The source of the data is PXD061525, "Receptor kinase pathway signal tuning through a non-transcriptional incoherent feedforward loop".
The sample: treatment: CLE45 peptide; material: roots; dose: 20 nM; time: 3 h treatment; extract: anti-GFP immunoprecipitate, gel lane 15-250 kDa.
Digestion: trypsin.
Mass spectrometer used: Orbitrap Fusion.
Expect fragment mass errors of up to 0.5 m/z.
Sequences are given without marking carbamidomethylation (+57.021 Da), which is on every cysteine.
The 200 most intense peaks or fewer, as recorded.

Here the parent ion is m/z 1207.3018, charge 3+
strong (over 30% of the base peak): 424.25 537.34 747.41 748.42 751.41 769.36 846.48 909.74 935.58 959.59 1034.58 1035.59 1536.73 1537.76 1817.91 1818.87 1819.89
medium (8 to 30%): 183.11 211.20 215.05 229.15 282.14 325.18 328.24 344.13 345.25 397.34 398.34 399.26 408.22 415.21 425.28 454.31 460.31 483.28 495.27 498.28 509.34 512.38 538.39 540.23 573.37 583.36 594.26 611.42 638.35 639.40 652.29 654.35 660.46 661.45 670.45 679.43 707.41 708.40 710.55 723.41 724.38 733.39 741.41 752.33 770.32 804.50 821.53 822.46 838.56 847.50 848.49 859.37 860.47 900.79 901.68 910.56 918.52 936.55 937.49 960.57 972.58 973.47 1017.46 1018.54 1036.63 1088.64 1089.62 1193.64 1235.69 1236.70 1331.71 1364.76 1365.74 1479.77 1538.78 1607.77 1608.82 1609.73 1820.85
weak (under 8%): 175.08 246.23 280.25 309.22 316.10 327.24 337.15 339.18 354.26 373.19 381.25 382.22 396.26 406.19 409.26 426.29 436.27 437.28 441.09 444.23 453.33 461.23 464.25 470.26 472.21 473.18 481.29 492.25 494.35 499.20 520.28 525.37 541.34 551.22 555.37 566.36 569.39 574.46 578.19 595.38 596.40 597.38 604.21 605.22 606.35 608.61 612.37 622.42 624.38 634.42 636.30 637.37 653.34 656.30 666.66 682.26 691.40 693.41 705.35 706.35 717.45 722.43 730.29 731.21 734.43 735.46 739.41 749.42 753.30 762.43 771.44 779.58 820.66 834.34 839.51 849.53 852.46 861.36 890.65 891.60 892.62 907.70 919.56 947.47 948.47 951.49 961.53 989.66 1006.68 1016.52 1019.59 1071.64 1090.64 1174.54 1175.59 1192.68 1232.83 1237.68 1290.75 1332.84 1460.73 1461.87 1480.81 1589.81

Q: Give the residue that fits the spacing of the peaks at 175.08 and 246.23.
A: They sit 71.15 apart, and that matches alanine (A) (residue mass 71.04).

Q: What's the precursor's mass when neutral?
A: 3618.884 Da, obtained as 3 × (m/z − 1.00728).

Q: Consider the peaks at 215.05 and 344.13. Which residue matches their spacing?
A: The observed gap, 129.08, agrees with the residue mass of glutamate (E), 129.04.

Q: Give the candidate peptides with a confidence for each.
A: VDEAGPSIPVQVIGLNNVPIAGDEFEIVSSLDVAR
P(correct): 99%

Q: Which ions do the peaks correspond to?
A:
909.74 → y17²⁺
747.41 → y7
751.41 → b8-H2O
846.48 → y8
1817.91 → y17
769.36 → b8
959.59 → y9
1536.73 → y14
748.42 → y7 M+1
1537.76 → y14 M+1
1088.64 → y10
345.25 → y3
1235.69 → y11
752.33 → b8-H2O M+1
847.50 → y8 M+1
1607.77 → y15
960.57 → y9 M+1
660.46 → y6
770.32 → b8 M+1
1364.76 → y12
1608.82 → y15 M+1
1089.62 → y10 M+1
638.35 → b7-H2O
1236.70 → y11 M+1
460.31 → y4
1365.74 → y12 M+1
344.13 → b3
573.37 → y5
229.15 → y2-NH3
328.24 → y3-NH3
741.41 → a8
1479.77 → y13
215.05 → b2
415.21 → b4
661.45 → y6 M+1
639.40 → b7-H2O M+1
804.50 → y15²⁺
1192.68 → b12
1175.59 → b12-NH3
656.30 → b7
246.23 → y2
472.21 → b5
175.08 → y1
555.37 → y5-H2O
569.39 → b6
327.24 → y3-H2O
574.46 → y5 M+1
551.22 → b6-H2O
947.47 → b10-H2O

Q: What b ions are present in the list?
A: b2, b3, b4, b5, b6, b7, b8 and b12.

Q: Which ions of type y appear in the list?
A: y1, y2, y3, y4, y5, y6, y7, y8, y9, y10, y11, y12, y13, y14, y15 and y17.

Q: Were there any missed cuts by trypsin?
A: None present.

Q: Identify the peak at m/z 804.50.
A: That's y15²⁺ at m/z 804.50, in other words the last 15 residues (AGDEFEIVSSLDVAR), charge 2+.